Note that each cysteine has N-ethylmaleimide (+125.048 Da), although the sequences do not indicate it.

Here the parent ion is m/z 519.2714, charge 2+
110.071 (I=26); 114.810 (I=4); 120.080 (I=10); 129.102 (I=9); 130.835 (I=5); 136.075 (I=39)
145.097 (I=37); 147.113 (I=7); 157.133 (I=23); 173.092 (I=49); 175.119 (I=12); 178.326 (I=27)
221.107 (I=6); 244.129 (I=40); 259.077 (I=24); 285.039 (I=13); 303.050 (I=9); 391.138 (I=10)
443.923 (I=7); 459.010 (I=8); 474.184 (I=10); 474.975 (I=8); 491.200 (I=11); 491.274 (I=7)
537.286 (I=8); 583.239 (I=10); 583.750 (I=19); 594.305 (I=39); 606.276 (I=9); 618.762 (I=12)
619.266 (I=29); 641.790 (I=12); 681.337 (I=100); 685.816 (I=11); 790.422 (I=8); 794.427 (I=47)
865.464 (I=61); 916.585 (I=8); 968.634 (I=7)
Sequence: TAALSGTNFR
Probability: 0.99
Molecular formula: C44H72N14O15
Mass error: -1.8 ppm
Explained intensity: 52%
Bonds covered: 6 of 9
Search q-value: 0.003
Stretches of unproven order: T1-A2, T7-F9
Interpreted peaks: 120.080 = imm. F; 145.097 = a2; 173.092 = b2; 175.119 = y1; 244.129 = b3; 537.286 = y4; 594.305 = y5; 681.337 = y6; 794.427 = y7; 865.464 = y8

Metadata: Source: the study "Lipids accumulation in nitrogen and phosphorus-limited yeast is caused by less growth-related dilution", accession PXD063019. The study covers Yarrowia lipolytica and Rhodotorula toruloides. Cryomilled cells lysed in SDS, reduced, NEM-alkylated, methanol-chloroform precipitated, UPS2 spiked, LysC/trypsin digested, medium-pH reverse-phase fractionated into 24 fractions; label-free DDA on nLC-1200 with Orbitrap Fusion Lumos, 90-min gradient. Recorded for this sample: strain: IFO0880; material: cells; method: label-free data-dependent acquisition, Orbitrap Fusion Lumos. The enzyme used for digestion was trypsin. Fragmentation was done with HCD.